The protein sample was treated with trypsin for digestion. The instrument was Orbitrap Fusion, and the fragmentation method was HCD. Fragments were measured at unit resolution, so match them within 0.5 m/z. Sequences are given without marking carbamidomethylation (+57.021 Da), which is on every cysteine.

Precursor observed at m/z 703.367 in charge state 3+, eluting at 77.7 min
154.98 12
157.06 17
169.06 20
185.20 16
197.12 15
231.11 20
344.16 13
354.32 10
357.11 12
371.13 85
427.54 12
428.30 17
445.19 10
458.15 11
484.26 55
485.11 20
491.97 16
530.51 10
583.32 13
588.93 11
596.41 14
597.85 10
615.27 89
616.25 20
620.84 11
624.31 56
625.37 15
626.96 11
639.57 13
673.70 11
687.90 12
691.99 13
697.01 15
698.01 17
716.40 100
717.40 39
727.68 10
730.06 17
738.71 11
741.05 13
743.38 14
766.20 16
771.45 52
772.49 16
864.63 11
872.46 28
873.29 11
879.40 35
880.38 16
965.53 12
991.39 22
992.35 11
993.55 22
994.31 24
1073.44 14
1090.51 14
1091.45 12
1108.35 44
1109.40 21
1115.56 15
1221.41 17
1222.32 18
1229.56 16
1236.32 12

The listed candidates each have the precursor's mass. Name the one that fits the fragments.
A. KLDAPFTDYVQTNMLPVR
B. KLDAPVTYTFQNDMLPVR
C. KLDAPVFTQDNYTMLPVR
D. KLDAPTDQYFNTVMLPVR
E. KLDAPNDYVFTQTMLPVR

Option C. Series b and y, matched ions: 7 for A, 9 for B, 16 for C, 7 for D and 9 for E.

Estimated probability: 0.99
Fragment ions:
y6+	716.40
y5+	615.27
y3+	371.13
b6+	624.31
y4+	484.26
b7+	771.45
y9+	1108.35
y6+ M+1	717.40
y7+	879.40
b8+	872.46
y8+	993.55
y9+ M+1	1109.40
y5+ M+1	616.25
y4+ M+1	485.11
y1-H2O+	157.06
b4+	428.30
b7+ M+1	772.49
b11+	1229.56
y7+ M+1	880.38
b6+ M+1	625.37
b12++	697.01
b10+	1115.56
y9-H2O+	1090.51
b3+	357.11
b12-H2O++	687.90
b8+ M+1	873.29